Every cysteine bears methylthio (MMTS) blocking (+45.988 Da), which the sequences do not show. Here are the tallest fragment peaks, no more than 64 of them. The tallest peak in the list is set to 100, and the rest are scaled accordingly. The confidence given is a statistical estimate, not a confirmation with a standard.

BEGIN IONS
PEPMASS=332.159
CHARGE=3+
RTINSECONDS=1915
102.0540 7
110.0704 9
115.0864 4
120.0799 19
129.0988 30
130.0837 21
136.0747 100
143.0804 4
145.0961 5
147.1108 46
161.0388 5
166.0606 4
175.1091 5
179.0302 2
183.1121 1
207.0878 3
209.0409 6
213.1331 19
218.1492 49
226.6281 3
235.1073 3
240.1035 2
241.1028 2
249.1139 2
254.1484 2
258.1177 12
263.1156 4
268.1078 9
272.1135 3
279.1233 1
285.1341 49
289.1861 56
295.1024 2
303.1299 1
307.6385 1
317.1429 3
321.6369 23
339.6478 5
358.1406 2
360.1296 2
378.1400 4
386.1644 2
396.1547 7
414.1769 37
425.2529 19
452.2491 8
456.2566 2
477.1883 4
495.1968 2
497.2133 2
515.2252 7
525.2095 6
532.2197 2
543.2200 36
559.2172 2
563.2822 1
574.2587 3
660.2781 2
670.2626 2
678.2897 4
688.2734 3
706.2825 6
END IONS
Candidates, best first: {"FHEEYAAK": 0.99}
Modifications: none
Calculated monoisotopic mass: 993.4556 Da
Protein's organism: Heligmosomoides polygyrus
Ion assignments: 136.0747 [imm(Y)], 289.1861 [y3], 218.1492 [y2], 285.1341 [b2], 147.1108 [y1], 414.1769 [b3], 543.2200 [b4], 130.0837 [y1-NH3], 120.0799 [imm(F)], 110.0704 [imm(H)], 452.2491 [y4], 102.0540 [imm(E)], 515.2252 [a4], 706.2825 [b5], 525.2095 [b4-H2O], 145.0961 [y3++], 115.0864 [int. AA-CO], 143.0804 [int. AA], 678.2897 [a5], 235.1073 [int. YA], 226.6281 [y4++], 688.2734 [b5-H2O], 272.1135 [b4++], 559.2172 [int. HEEY], 563.2822 [y5-H2O]

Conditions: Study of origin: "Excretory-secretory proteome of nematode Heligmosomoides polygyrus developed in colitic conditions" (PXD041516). Material from Heligmosomoides polygyrus bakeri was analysed. Recorded for this sample: material: excretory-secretory products; time: L4 stage (6 days post infection). The sample was digested using trypsin. Instrument = LTQ Orbitrap Elite.